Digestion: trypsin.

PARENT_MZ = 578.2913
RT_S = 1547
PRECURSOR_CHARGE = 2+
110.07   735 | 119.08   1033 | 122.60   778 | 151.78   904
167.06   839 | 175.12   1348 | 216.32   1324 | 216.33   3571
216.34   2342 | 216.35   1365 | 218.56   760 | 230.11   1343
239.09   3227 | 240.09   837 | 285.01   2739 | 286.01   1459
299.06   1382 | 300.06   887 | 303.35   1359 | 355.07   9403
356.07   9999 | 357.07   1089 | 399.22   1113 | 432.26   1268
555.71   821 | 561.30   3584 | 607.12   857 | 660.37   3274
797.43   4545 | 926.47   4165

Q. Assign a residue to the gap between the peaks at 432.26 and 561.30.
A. The match is glutamate (E): gap 129.04, residue mass 129.04.

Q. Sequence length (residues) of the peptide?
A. Peptide length = 10 residues.

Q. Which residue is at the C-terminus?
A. The residue is arginine (R).

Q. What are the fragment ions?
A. 175.12 (y1) | 432.26 (y4) | 561.30 (y5) | 660.37 (y6) | 797.43 (y7) | 399.22 (y7(2+)) | 926.47 (y8) | 230.11 (b2) | 110.07 (Imm-H)

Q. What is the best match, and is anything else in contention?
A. TQEHVEGTVR
Confidence: secure, 99%

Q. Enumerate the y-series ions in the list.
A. y1, y4, y5, y6, y7 and y8.

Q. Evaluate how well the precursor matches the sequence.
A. 0.0 ppm, based on a calculated m/z of 578.2913.

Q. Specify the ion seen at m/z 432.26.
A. m/z 432.26 = y4; the last 4 residues (GTVR), charge 1+.